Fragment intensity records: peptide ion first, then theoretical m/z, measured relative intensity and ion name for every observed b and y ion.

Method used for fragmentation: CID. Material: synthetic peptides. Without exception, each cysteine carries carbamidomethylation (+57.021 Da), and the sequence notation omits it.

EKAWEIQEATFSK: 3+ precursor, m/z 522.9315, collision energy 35
1. mz 147.113; abundance 1; ion y1
2. mz 165.095; abundance 1; ion b3^2+
3. mz 191.110; abundance 1; ion y3^2+
4. mz 234.145; abundance 8; ion y2
5. mz 241.634; abundance 5; ion y4^2+
6. mz 258.134; abundance 7; ion b4^2+
7. mz 258.145; abundance 7; ion b2
8. mz 277.153; abundance 2; ion y5^2+
9. mz 322.656; abundance 1; ion b5^2+
10. mz 329.182; abundance 3; ion b3
11. mz 341.674; abundance 5; ion y6^2+
12. mz 379.198; abundance 16; ion b6^2+
13. mz 381.213; abundance 15; ion y3
14. mz 405.703; abundance 61; ion y7^2+
15. mz 443.227; abundance 32; ion b7^2+
16. mz 462.245; abundance 20; ion y8^2+
17. mz 482.261; abundance 36; ion y4
18. mz 507.748; abundance 22; ion b8^2+
19. mz 515.261; abundance 7; ion b4
20. mz 526.767; abundance 1; ion y9^2+
21. mz 543.267; abundance 7; ion b9^2+
22. mz 553.298; abundance 47; ion y5
23. mz 593.791; abundance 6; ion b10^2+
24. mz 619.806; abundance 8; ion y10^2+
25. mz 644.304; abundance 12; ion b5
26. mz 655.325; abundance 14; ion y11^2+
27. mz 667.325; abundance 2; ion b11^2+
28. mz 682.341; abundance 100; ion y6
29. mz 710.841; abundance 2; ion b12^2+
30. mz 719.372; abundance 1; ion y12^2+
31. mz 757.388; abundance 16; ion b6
32. mz 810.399; abundance 52; ion y7
33. mz 885.446; abundance 3; ion b7
34. mz 923.483; abundance 2; ion y8
35. mz 1014.489; abundance 1; ion b8
36. mz 1052.526; abundance 1; ion y9
37. mz 1085.526; abundance 1; ion b9
38. mz 1238.605; abundance 1; ion y10

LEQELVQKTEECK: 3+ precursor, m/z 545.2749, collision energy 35
1. mz 154.075; abundance 1; ion y2^2+
2. mz 243.134; abundance 20; ion b2
3. mz 283.118; abundance 1; ion y4^2+
4. mz 307.143; abundance 5; ion y2
5. mz 333.642; abundance 1; ion y5^2+
6. mz 371.193; abundance 3; ion b3
7. mz 397.689; abundance 4; ion y6^2+
8. mz 436.186; abundance 3; ion y3
9. mz 461.719; abundance 4; ion y7^2+
10. mz 484.774; abundance 1; ion b8^2+
11. mz 500.235; abundance 2; ion b4
12. mz 511.253; abundance 14; ion y8^2+
13. mz 535.298; abundance 3; ion b9^2+
14. mz 565.229; abundance 3; ion y4
15. mz 567.795; abundance 5; ion y9^2+
16. mz 599.819; abundance 2; ion b10^2+
17. mz 613.319; abundance 2; ion b5
18. mz 632.316; abundance 14; ion y10^2+
19. mz 664.341; abundance 1; ion b11^2+
20. mz 666.276; abundance 5; ion y5
21. mz 696.345; abundance 100; ion y11^2+
22. mz 712.388; abundance 2; ion b6
23. mz 744.356; abundance 1; ion b12^2+
24. mz 760.867; abundance 33; ion y12^2+
25. mz 794.371; abundance 1; ion y6
26. mz 840.446; abundance 2; ion b7
27. mz 922.430; abundance 1; ion y7
28. mz 968.541; abundance 1; ion b8
29. mz 1021.498; abundance 1; ion y8
30. mz 1069.589; abundance 1; ion b9
31. mz 1134.582; abundance 1; ion y9
32. mz 1198.631; abundance 1; ion b10
33. mz 1263.625; abundance 1; ion y10
34. mz 1327.674; abundance 1; ion b11

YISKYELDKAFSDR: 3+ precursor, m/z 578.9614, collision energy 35
1. mz 175.119; abundance 4; ion y1
2. mz 189.093; abundance 1; ion y3^2+
3. mz 277.155; abundance 6; ion b2
4. mz 290.146; abundance 1; ion y2
5. mz 298.145; abundance 1; ion y5^2+
6. mz 328.176; abundance 1; ion b5^2+
7. mz 362.193; abundance 10; ion y6^2+
8. mz 364.187; abundance 1; ion b3
9. mz 377.178; abundance 7; ion y3
10. mz 392.697; abundance 1; ion b6^2+
11. mz 419.706; abundance 2; ion y7^2+
12. mz 449.239; abundance 1; ion b7^2+
13. mz 476.248; abundance 11; ion y8^2+
14. mz 492.282; abundance 1; ion b4
15. mz 506.753; abundance 1; ion b8^2+
16. mz 524.246; abundance 25; ion y4
17. mz 570.800; abundance 1; ion b9^2+
18. mz 595.283; abundance 28; ion y5
19. mz 606.319; abundance 5; ion b10^2+
20. mz 622.301; abundance 15; ion y10^2+
21. mz 655.345; abundance 1; ion b5
22. mz 679.853; abundance 2; ion b11^2+
23. mz 686.349; abundance 12; ion y11^2+
24. mz 723.369; abundance 9; ion b12^2+
25. mz 723.378; abundance 9; ion y6
26. mz 729.865; abundance 100; ion y12^2+
27. mz 780.883; abundance 7; ion b13^2+
28. mz 784.388; abundance 4; ion b6
29. mz 786.407; abundance 10; ion y13^2+
30. mz 838.405; abundance 4; ion y7
31. mz 897.472; abundance 3; ion b7
32. mz 951.489; abundance 2; ion y8
33. mz 1012.499; abundance 6; ion b8
34. mz 1080.532; abundance 2; ion y9
35. mz 1140.594; abundance 1; ion b9
36. mz 1243.595; abundance 1; ion y10

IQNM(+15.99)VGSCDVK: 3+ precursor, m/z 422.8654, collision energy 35
1. mz 147.113; abundance 4; ion y1
2. mz 181.108; abundance 1; ion y3^2+
3. mz 242.150; abundance 10; ion b2
4. mz 246.181; abundance 97; ion y2
5. mz 261.123; abundance 1; ion y4^2+
6. mz 304.639; abundance 4; ion y5^2+
7. mz 333.150; abundance 8; ion y6^2+
8. mz 356.193; abundance 5; ion b3
9. mz 361.208; abundance 4; ion y3
10. mz 382.684; abundance 2; ion y7^2+
11. mz 456.202; abundance 4; ion y8^2+
12. mz 503.228; abundance 100; ion b4
13. mz 513.223; abundance 7; ion y9^2+
14. mz 521.239; abundance 6; ion y4
15. mz 577.252; abundance 3; ion y10^2+
16. mz 602.297; abundance 11; ion b5
17. mz 608.271; abundance 7; ion y5
18. mz 659.318; abundance 1; ion b6
19. mz 665.292; abundance 26; ion y6
20. mz 746.350; abundance 3; ion b7
21. mz 764.361; abundance 2; ion y7
22. mz 1021.408; abundance 1; ion b9

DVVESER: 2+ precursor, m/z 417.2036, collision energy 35
1. mz 175.119; abundance 7; ion y1
2. mz 215.103; abundance 43; ion b2
3. mz 304.162; abundance 3; ion y2
4. mz 310.156; abundance 12; ion y5^2+
5. mz 314.171; abundance 14; ion b3
6. mz 359.690; abundance 2; ion y6^2+
7. mz 391.194; abundance 13; ion y3
8. mz 443.214; abundance 6; ion b4
9. mz 520.236; abundance 29; ion y4
10. mz 530.246; abundance 2; ion b5
11. mz 619.305; abundance 100; ion y5
12. mz 659.288; abundance 2; ion b6
13. mz 718.373; abundance 1; ion y6

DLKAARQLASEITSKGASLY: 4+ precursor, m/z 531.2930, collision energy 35
1. mz 179.110; abundance 1; ion b3^2+
2. mz 182.081; abundance 83; ion y1
3. mz 214.629; abundance 1; ion b4^2+
4. mz 229.118; abundance 2; ion b2
5. mz 250.147; abundance 1; ion b5^2+
6. mz 295.165; abundance 9; ion y2
7. mz 299.515; abundance 1; ion b8^3+
8. mz 319.679; abundance 1; ion y6^2+
9. mz 323.194; abundance 6; ion b9^3+
10. mz 328.198; abundance 1; ion b6^2+
11. mz 352.205; abundance 1; ion b10^3+
12. mz 357.213; abundance 2; ion b3
13. mz 382.197; abundance 10; ion y3
14. mz 392.227; abundance 2; ion b7^2+
15. mz 395.219; abundance 3; ion b11^3+
16. mz 413.719; abundance 15; ion y8^2+
17. mz 448.769; abundance 4; ion b8^2+
18. mz 453.234; abundance 3; ion y4
19. mz 470.261; abundance 14; ion y9^2+
20. mz 484.288; abundance 9; ion b9^2+
21. mz 495.607; abundance 4; ion b14^3+
22. mz 499.287; abundance 2; ion b5
23. mz 510.256; abundance 13; ion y5
24. mz 534.782; abundance 2; ion y10^2+
25. mz 538.305; abundance 13; ion b15^3+
26. mz 541.962; abundance 3; ion y15^3+
27. mz 565.641; abundance 1; ion y16^3+
28. mz 578.298; abundance 4; ion y11^2+
29. mz 589.320; abundance 2; ion y17^3+
30. mz 592.325; abundance 64; ion b11^2+
31. mz 632.018; abundance 2; ion y18^3+
32. mz 655.389; abundance 3; ion b6
33. mz 670.359; abundance 2; ion y13^2+
34. mz 699.391; abundance 34; ion b13^2+
35. mz 725.383; abundance 35; ion y7
36. mz 734.388; abundance 9; ion y14^2+
37. mz 742.907; abundance 37; ion b14^2+
38. mz 783.447; abundance 2; ion b7
39. mz 806.954; abundance 7; ion b15^2+
40. mz 812.439; abundance 1; ion y15^2+
41. mz 826.430; abundance 32; ion y8
42. mz 835.465; abundance 4; ion b16^2+
43. mz 847.957; abundance 1; ion y16^2+
44. mz 870.984; abundance 4; ion b17^2+
45. mz 883.476; abundance 1; ion y17^2+
46. mz 896.531; abundance 3; ion b8
47. mz 914.500; abundance 100; ion b18^2+
48. mz 939.515; abundance 1; ion y9
49. mz 947.523; abundance 1; ion y18^2+
50. mz 967.568; abundance 1; ion b9
51. mz 971.042; abundance 1; ion b19^2+
52. mz 1054.600; abundance 1; ion b10
53. mz 1068.557; abundance 1; ion y10
54. mz 1155.589; abundance 1; ion y11
55. mz 1183.643; abundance 1; ion b11

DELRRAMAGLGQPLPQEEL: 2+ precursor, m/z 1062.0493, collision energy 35
1. mz 514.262; abundance 2; ion b4
2. mz 518.246; abundance 1; ion y4
3. mz 557.295; abundance 1; ion b10^2+
4. mz 585.806; abundance 1; ion b11^2+
5. mz 615.298; abundance 19; ion y5
6. mz 649.835; abundance 1; ion b12^2+
7. mz 670.363; abundance 1; ion b5
8. mz 698.362; abundance 1; ion b13^2+
9. mz 728.383; abundance 1; ion y6
10. mz 741.400; abundance 2; ion b6
11. mz 803.430; abundance 1; ion b15^2+
12. mz 805.422; abundance 1; ion y15^2+
13. mz 825.435; abundance 8; ion y7
14. mz 867.459; abundance 4; ion b16^2+
15. mz 872.441; abundance 1; ion b7
16. mz 883.473; abundance 10; ion y16^2+
17. mz 931.981; abundance 23; ion b17^2+
18. mz 940.015; abundance 79; ion y17^2+
19. mz 943.478; abundance 2; ion b8
20. mz 953.494; abundance 2; ion y8
21. mz 996.502; abundance 36; ion b18^2+
22. mz 1000.499; abundance 2; ion b9
23. mz 1004.536; abundance 100; ion y18^2+
24. mz 1010.515; abundance 2; ion y9
25. mz 1113.583; abundance 1; ion b10
26. mz 1123.599; abundance 1; ion y10
27. mz 1170.605; abundance 2; ion b11
28. mz 1180.621; abundance 3; ion y11
29. mz 1251.658; abundance 1; ion y12
30. mz 1298.663; abundance 3; ion b12
31. mz 1382.698; abundance 1; ion y13
32. mz 1395.716; abundance 1; ion b13
33. mz 1453.736; abundance 1; ion y14
34. mz 1508.800; abundance 2; ion b14
35. mz 1605.853; abundance 1; ion b15
36. mz 1609.837; abundance 4; ion y15
37. mz 1733.911; abundance 1; ion b16

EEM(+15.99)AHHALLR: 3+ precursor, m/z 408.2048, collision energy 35
1. mz 175.119; abundance 6; ion y1
2. mz 201.147; abundance 2; ion y3^2+
3. mz 236.666; abundance 9; ion y4^2+
4. mz 259.092; abundance 9; ion b2
5. mz 288.203; abundance 15; ion y2
6. mz 305.195; abundance 45; ion y5^2+
7. mz 373.725; abundance 94; ion y6^2+
8. mz 376.145; abundance 10; ion b6^2+
9. mz 406.128; abundance 1; ion b3
10. mz 409.243; abundance 50; ion y7^2+
11. mz 468.206; abundance 2; ion b8^2+
12. mz 472.324; abundance 44; ion y4
13. mz 477.165; abundance 1; ion b4
14. mz 482.761; abundance 100; ion y8^2+
15. mz 524.748; abundance 2; ion b9^2+
16. mz 547.282; abundance 9; ion y9^2+
17. mz 609.383; abundance 14; ion y5
18. mz 614.224; abundance 4; ion b5

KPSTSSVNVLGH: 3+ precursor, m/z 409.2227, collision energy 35
1. mz 156.077; abundance 6; ion y1
2. mz 157.097; abundance 1; ion b3^2+
3. mz 207.621; abundance 1; ion b4^2+
4. mz 213.098; abundance 19; ion y2
5. mz 213.129; abundance 19; ion y4^2+
6. mz 226.155; abundance 2; ion b2
7. mz 251.137; abundance 1; ion b5^2+
8. mz 270.150; abundance 42; ion y5^2+
9. mz 294.653; abundance 2; ion b6^2+
10. mz 313.187; abundance 1; ion b3
11. mz 319.685; abundance 10; ion y6^2+
12. mz 326.182; abundance 77; ion y3
13. mz 344.187; abundance 25; ion b7^2+
14. mz 363.201; abundance 2; ion y7^2+
15. mz 401.209; abundance 12; ion b8^2+
16. mz 414.235; abundance 1; ion b4
17. mz 425.251; abundance 28; ion y4
18. mz 450.743; abundance 56; ion b9^2+
19. mz 457.241; abundance 1; ion y9^2+
20. mz 500.757; abundance 1; ion y10^2+
21. mz 501.267; abundance 4; ion b5
22. mz 507.285; abundance 8; ion b10^2+
23. mz 535.796; abundance 1; ion b11^2+
24. mz 539.294; abundance 100; ion y5
25. mz 549.283; abundance 2; ion y11^2+
26. mz 588.299; abundance 30; ion b6
27. mz 638.362; abundance 2; ion y6
28. mz 687.367; abundance 29; ion b7
29. mz 725.394; abundance 1; ion y7
30. mz 801.410; abundance 7; ion b8
31. mz 812.426; abundance 1; ion y8
32. mz 900.479; abundance 1; ion b9
33. mz 1000.506; abundance 1; ion y10
34. mz 1013.563; abundance 1; ion b10